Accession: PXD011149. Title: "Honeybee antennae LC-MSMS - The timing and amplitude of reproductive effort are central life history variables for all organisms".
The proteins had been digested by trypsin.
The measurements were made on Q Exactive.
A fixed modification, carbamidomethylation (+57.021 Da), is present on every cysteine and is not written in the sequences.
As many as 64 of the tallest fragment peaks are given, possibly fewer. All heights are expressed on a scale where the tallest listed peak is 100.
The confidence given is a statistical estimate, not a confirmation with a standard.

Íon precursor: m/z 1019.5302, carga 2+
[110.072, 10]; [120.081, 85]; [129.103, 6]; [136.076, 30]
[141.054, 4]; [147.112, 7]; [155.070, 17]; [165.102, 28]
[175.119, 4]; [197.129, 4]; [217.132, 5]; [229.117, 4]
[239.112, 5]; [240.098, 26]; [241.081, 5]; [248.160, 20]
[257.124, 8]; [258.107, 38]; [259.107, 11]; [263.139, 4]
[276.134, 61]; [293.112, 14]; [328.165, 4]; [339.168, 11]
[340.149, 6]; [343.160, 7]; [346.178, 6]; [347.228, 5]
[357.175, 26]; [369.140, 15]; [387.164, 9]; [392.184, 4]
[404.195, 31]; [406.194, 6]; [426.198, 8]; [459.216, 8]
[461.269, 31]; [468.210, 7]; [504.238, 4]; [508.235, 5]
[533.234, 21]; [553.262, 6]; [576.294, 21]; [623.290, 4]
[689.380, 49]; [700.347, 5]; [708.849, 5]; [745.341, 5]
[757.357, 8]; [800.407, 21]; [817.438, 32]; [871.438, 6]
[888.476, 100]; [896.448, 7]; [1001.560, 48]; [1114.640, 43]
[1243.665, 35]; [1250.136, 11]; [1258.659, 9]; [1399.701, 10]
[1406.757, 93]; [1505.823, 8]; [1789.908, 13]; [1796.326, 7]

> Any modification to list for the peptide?
No modification to report.

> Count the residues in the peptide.
17 residues.

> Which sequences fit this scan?
FQQEVYELLAQLDNVTK
Confidence: 99%

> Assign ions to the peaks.
120.081 immonium F; 129.103 y1-H2O; 136.076 immonium Y; 147.112 y1; 229.117 internal-EV; 240.098 internal-QE-H2O; 248.160 y2; 257.124 internal-QQ; 258.107 internal-QE; 259.107 b2-NH3; 263.139 internal-VY; 276.134 b2; 293.112 internal-YE; 339.168 internal-QEV-H2O; 343.160 internal-LDN; 347.228 y3; 357.175 internal-QEV; 387.164 b3-NH3; 392.184 internal-EVY; 404.195 b3; 406.194 internal-YEL; 461.269 y4; 533.234 b4; 576.294 y5; 689.380 y6; 800.407 y7-NH3; 817.438 y7; 888.476 y8; 1001.560 y9; 1114.640 y10; 1406.757 y12; 1505.823 y13

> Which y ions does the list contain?
y1, y2, y3, y4, y5, y6, y7, y8, y9, y10, y12 and y13.

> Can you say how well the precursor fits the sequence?
The calculated m/z comes out at 1019.5282, for an error of +1.9 ppm.

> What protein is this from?
Paramyosin (LOC409787, A0A7M7L7D3), residues 150 to 166.

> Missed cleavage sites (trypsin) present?
Count: 0.